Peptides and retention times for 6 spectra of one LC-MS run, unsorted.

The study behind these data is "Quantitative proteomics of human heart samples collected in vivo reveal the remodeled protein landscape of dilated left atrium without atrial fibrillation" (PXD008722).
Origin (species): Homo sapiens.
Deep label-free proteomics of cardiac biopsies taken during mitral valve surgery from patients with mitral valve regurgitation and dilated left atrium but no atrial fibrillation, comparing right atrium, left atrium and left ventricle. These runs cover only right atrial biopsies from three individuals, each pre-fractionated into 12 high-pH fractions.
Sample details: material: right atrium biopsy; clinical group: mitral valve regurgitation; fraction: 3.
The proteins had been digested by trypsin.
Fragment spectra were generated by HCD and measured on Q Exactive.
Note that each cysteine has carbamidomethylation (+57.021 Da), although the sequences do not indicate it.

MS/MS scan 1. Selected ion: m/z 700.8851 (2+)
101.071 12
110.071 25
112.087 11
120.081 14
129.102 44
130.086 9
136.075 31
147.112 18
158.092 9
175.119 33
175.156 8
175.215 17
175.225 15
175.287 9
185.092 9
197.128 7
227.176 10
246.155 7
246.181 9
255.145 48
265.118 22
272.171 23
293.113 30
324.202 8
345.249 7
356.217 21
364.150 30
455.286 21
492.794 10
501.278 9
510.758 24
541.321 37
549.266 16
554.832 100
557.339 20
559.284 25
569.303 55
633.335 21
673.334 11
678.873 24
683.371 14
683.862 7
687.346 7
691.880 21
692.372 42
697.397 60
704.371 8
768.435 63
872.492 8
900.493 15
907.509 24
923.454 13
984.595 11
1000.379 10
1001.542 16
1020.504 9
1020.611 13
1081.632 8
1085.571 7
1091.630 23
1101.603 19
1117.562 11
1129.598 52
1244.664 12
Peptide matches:
- YEALRAPVTQPR 99%
Identified fragments:
mz,ion
175.119,y1
272.171,y2
501.278,y4
697.397,y6
768.435,y7
554.832,y10^2
293.113,b2
364.150,b3
633.335,b5
704.371,b6
900.493,b8
1001.542,b9
1129.598,b10
158.092,y1-17
255.145,y2-17
907.509,y8-17
1091.630,y10-17
687.346,b6-17
265.118,a2
872.492,a8
1101.603,a10
691.880,precursor-18^2
692.372,precursor-17^2
197.128,PV internal
101.071,imm Q
112.087,imm R-17
136.075,imm Y
Elution time: 24.8 minutes

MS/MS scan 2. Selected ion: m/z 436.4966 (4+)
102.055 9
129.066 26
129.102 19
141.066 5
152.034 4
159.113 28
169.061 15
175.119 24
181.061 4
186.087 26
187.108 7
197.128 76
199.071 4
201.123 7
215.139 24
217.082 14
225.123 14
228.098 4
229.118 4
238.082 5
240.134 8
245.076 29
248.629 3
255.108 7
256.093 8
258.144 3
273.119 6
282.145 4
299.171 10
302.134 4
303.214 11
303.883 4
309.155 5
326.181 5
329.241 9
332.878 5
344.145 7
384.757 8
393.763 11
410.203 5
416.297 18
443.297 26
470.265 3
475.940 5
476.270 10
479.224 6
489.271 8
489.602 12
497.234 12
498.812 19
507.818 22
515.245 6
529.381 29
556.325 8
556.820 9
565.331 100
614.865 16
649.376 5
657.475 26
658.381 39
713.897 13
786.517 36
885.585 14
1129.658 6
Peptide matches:
- EIGQSVDEVEKLIKR 99%
Identified fragments:
mz,ion
175.119,y1
303.214,y2
416.297,y3
529.381,y4
657.475,y5
329.241,y5^2
786.517,y6
393.763,y6^2
885.585,y7
443.297,y7^2
507.818,y8^2
1129.658,y9
565.331,y9^2
614.865,y10^2
658.381,y11^2
515.245,b5
384.757,y6-18^2
498.812,y8-18^2
556.325,y9-18^2
556.820,y9-17^2
649.376,y11-18^2
713.897,y12-17^2
225.123,b2-18
282.145,b3-18
410.203,b4-18
497.234,b5-18
102.055,a1
215.139,a2
159.113,SV-28 internal
186.087,GQ internal
187.108,SV internal
201.123,EV-28 internal
217.082,DE-28 internal
229.118,EV internal
240.134,EK-18 internal
245.076,DE internal
255.108,GQS-18 internal
258.144,EK internal
273.119,GQS internal
299.171,IGQ internal
302.134,SVD internal
344.145,VDE internal
Elution time: 46.2 minutes

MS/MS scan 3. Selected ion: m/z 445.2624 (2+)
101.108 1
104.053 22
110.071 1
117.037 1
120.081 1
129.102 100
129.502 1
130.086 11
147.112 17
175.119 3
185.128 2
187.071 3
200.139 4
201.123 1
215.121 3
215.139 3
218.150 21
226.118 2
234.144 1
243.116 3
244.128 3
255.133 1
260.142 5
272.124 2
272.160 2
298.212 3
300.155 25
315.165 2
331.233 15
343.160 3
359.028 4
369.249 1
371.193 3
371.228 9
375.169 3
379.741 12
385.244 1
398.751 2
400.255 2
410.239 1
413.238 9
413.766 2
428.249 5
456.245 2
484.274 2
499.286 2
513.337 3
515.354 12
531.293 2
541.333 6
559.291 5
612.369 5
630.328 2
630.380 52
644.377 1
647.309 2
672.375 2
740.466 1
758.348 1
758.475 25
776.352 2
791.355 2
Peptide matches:
- MKDAIIAK 85%
- KDMLAALK 10%
Identified fragments for the leading candidate:
mz,ion
147.112,y1
218.150,y2
331.233,y3
515.354,y5
630.380,y6
758.475,y7
379.741,y7^2
260.142,b2
375.169,b3
559.291,b5
672.375,b6
129.102,y1-18
130.086,y1-17
200.139,y2-18
201.123,y2-17
612.369,y6-18
740.466,y7-18
371.228,y7-17^2
243.116,b2-17
531.293,a5
644.377,a6
185.128,AI internal
187.071,DA internal
244.128,KD internal
298.212,AII internal
300.155,DAI internal
315.165,KDA internal
369.249,AIIA internal
413.238,DAII internal
428.249,KDAI internal
101.108,imm K
104.053,imm M
Elution time: 12.2 minutes

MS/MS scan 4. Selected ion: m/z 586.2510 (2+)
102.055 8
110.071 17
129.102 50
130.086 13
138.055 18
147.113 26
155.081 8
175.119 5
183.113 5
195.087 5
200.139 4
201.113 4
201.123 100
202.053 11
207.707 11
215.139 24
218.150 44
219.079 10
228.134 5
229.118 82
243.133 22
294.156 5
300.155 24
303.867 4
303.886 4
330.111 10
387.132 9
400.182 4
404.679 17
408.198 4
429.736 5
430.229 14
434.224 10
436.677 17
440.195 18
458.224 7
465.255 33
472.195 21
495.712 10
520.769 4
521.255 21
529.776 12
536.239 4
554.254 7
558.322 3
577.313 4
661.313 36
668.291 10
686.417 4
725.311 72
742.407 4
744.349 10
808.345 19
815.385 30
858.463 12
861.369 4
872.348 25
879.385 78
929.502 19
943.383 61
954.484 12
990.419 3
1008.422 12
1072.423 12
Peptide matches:
- VEAM[Oxidation]GM[Oxidation]SSEAK 99%
Identified fragments:
mz,ion
147.113,y1
218.150,y2
434.224,y4
521.255,y5
668.291,y6
725.311,y7
872.348,y8
436.677,y8^2
943.383,y9
472.195,y9^2
1072.423,y10
229.118,b2
300.155,b3
129.102,y1-18
130.086,y1-17
200.139,y2-18
661.313,y7-64
808.345,y8-64
404.679,y8-64^2
879.385,y9-64
440.195,y9-64^2
1008.422,y10-64
201.123,a2
554.254,precursor-64^2
219.079,AM[Oxidation] internal
102.055,imm E
Likely co-fragmented peptide: LEAGDKKPDAK (2+), giving b2 243.133, y4 430.229, y5 558.322, y6 686.417, b7 742.407, y8 858.463, y9 929.502, b9 954.484
Elution time: 6.2 minutes

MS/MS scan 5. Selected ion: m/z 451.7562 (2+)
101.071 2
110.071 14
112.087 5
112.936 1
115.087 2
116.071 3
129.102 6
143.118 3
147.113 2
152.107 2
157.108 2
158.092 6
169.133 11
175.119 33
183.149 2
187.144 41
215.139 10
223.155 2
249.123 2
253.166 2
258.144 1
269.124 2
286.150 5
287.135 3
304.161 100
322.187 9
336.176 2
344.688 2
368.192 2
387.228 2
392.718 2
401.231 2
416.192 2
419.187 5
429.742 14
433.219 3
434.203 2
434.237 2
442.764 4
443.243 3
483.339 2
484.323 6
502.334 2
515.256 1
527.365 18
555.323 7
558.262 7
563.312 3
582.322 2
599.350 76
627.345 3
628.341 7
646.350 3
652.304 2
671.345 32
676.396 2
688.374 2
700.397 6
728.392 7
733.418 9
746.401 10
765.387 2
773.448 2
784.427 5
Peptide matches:
- TLLRDER 98%
Identified fragments:
mz,ion
175.119,y1
304.161,y2
419.187,y3
688.374,y5
344.688,y5^2
401.231,y6^2
215.139,b2
484.323,b4
599.350,b5
728.392,b6
157.108,y1-18
158.092,y1-17
286.150,y2-18
287.135,y2-17
558.262,y4-17
671.345,y5-17
336.176,y5-17^2
784.427,y6-17
392.718,y6-17^2
582.322,b5-17
187.144,a2
700.397,a6
443.243,precursor-17^2
112.087,imm R-17
Elution time: 10.9 minutes

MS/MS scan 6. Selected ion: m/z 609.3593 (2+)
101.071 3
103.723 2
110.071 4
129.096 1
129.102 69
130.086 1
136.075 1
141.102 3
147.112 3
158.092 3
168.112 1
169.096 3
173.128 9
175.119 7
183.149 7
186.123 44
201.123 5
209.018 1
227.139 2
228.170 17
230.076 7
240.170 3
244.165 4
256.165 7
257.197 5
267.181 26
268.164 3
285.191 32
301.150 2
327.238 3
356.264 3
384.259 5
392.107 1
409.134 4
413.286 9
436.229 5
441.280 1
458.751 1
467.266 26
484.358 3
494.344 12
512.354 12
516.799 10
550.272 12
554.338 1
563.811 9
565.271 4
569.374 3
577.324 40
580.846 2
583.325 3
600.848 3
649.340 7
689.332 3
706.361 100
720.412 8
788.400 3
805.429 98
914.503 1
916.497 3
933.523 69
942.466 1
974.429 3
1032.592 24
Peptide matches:
- GKVKVGVNGFGR 99%
Identified fragments:
mz,ion
175.119,y1
436.229,y4
550.272,y5
649.340,y6
706.361,y7
805.429,y8
933.523,y9
467.266,y9^2
1032.592,y10
516.799,y10^2
580.846,y11^2
186.123,b2
285.191,b3
413.286,b4
512.354,b5
569.374,b6
158.092,y1-17
689.332,y7-17
788.400,y8-17
916.497,y9-17
458.751,y9-17^2
168.112,b2-18
169.096,b2-17
267.181,b3-18
268.164,b3-17
494.344,b5-18
257.197,a3
484.358,a5
600.848,precursor-17^2
228.170,KV internal
256.165,VGV internal
327.238,VKV internal
356.264,KVK internal
384.259,VKVG internal
Elution time: 17.8 minutes